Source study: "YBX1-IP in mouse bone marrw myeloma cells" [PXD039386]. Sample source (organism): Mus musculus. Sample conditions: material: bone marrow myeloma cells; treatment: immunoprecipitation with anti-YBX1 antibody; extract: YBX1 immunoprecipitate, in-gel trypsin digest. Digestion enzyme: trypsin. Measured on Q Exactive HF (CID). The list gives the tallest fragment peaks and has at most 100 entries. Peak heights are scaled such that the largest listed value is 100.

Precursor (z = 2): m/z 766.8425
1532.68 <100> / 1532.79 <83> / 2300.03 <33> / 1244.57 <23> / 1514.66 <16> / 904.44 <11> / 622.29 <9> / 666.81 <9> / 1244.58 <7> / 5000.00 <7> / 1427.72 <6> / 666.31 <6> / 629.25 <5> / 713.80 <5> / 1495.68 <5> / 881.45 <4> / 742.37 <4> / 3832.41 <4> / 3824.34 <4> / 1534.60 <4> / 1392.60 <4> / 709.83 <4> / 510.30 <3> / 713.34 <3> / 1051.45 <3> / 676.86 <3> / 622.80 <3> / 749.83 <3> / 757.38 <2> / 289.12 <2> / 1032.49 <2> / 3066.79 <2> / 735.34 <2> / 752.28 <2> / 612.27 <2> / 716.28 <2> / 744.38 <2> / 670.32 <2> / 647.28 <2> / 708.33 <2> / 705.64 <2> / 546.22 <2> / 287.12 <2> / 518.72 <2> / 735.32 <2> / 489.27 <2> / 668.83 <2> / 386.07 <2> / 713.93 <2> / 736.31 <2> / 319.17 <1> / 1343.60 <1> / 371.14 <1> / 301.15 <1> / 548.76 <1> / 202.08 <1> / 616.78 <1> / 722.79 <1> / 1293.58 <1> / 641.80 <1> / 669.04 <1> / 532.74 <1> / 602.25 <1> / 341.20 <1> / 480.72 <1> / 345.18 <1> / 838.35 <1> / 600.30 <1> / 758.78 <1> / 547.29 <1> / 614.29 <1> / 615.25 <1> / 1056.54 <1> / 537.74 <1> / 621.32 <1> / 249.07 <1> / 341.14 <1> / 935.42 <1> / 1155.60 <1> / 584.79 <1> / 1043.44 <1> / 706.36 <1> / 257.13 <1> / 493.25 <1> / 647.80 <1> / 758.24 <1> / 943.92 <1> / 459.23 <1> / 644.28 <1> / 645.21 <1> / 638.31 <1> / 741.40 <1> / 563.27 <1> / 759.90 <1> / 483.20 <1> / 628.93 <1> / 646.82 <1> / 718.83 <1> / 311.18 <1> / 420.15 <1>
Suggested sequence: NSSPDQPHC[+57.0215]LSYK 90%
Chemical formula: C64H97N19O23S
Calculated mass: 1531.6725 Da
Error: -1.4 ppm
Cleavages seen: 8 of 12
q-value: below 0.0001
Protein match: Stonin-1 (Ston1, Q8CDJ8)
Residues: 637-649
Organism: Mus musculus
Residues whose order the peaks leave open: P4-D5, P7-H8, L10-S11, Y12-K13
Fragment matches: [(289.12, "b3"), (510.30, "y4"), (612.27, "b11++"), (614.29, "y10-NH3++"), (629.25, "b6"), (666.31, "y11++"), (666.81, "y11++ isotope"), (670.32, "y5"), (709.83, "y12++"), (904.44, "y7"), (1032.49, "y8"), (1244.57, "y10"), (1532.68, "p")]